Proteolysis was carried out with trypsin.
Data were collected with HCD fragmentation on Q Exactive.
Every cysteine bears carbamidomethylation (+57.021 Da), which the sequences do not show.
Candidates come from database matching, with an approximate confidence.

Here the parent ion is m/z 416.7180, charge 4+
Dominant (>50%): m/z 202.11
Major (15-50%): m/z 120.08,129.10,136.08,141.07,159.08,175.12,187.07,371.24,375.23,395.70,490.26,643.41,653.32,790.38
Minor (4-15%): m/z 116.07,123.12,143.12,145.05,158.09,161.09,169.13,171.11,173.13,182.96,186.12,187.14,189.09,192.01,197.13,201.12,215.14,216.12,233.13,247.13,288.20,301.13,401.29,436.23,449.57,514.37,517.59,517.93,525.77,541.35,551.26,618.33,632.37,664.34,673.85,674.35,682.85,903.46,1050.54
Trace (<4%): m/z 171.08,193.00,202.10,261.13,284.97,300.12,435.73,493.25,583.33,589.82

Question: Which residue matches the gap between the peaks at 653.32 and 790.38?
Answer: A gap of 137.06 fits histidine (H), residue mass 137.06.

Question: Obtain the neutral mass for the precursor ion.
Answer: Mass (neutral) 1662.843 Da, computed as (m/z − 1.00728) × 4.

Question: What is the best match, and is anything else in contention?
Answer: LGEEGKFLHYDSIR
How sure: very high
Next best: -

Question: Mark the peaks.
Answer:
120.08 → imm(F)
136.08 → imm(Y)
143.12 → a2
158.09 → y1-17
171.11 → b2
175.12 → y1
288.20 → y2
375.23 → y3
395.70 → y6^2+
490.26 → y4
517.59 → y13^3+
517.93 → y13^3+ isotope
525.77 → y8^2+
589.82 → y9^2+
618.33 → y10^2+
653.32 → y5
673.85 → y11-18^2+
674.35 → y11-18^2+ isotope
682.85 → y11^2+
790.38 → y6
903.46 → y7
1050.54 → y8